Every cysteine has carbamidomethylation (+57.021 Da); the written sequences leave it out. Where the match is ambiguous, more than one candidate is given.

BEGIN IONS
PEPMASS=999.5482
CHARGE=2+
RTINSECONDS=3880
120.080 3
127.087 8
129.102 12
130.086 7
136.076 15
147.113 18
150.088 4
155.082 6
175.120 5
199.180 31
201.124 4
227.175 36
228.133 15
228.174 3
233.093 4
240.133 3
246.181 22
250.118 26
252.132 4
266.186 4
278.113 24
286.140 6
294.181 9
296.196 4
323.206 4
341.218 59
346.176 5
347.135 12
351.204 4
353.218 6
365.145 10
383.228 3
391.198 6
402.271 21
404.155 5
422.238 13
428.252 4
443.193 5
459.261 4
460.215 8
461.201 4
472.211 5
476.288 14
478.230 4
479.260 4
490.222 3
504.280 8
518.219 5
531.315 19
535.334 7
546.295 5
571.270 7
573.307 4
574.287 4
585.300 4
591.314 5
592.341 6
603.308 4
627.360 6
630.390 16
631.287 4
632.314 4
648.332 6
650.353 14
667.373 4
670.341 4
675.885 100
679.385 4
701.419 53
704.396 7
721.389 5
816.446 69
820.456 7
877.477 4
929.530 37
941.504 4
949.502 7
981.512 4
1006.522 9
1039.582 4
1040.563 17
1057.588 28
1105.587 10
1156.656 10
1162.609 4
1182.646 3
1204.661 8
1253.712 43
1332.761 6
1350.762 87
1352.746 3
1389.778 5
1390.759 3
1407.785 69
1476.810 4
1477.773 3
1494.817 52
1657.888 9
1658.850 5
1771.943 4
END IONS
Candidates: {"LLNYSGPPVQLN[+0.9840]AVEGVVK": "99%"}
Modifications: deamidation on N12; Elemental formula: C91H148N22O28; Calculated mass: 1997.0833 Da; Intensity explained: 82%; Backbone bonds with an ion: 15 of 18; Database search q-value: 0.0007; Stretches of unproven order: A13-V14, G16-V17
Peak identities: 675.885: y13^2+, 1350.762: y13, 1407.785: y14, 816.446: y8, 341.218: b3, 701.419: y7, 1494.817: y15, 1253.712: y12, 929.530: y9, 227.175: b2, 199.180: a2, 1057.588: y10, 250.118: NY-CO internal, 278.113: NY internal, 246.181: y2, 402.271: y4, 531.315: y5, 147.113: y1, 1040.563: y10-NH3, 228.133: LN internal, 136.076: immonium Y, 650.353: PPVQLN[+0.9840] internal, 476.288: a4, 422.238: PPVQ internal, 347.135: NYS-H2O internal, 129.102: y1-H2O, 1156.656: y11, 365.145: NYS internal, 1657.888: y16, 294.181: PPV internal, 504.280: b4, 127.087: GP-CO internal, 130.086: y1-NH3, 704.396: y14^2+, 648.332: b6, 627.360: y12^2+, 155.082: GP internal, 1332.761: y13-H2O, 391.198: LNY internal, 286.140: N[+0.9840]AV internal, 1389.778: y14-H2O, 591.314: b5, 323.206: b3-H2O, 1039.582: y10-H2O, 667.373: y13-NH3^2+, 252.132: GPP internal, 941.504: b9, 1476.810: y15-H2O, 351.204: GPPV internal, 574.287: b5-NH3, 573.307: b5-H2O, 478.230: LNYS internal, 1390.759: y14-NH3, 1182.646: b11

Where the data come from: The peptides come from proteins digested with trypsin. Which instrument and fragmentation? Orbitrap Exploris 480 and HCD.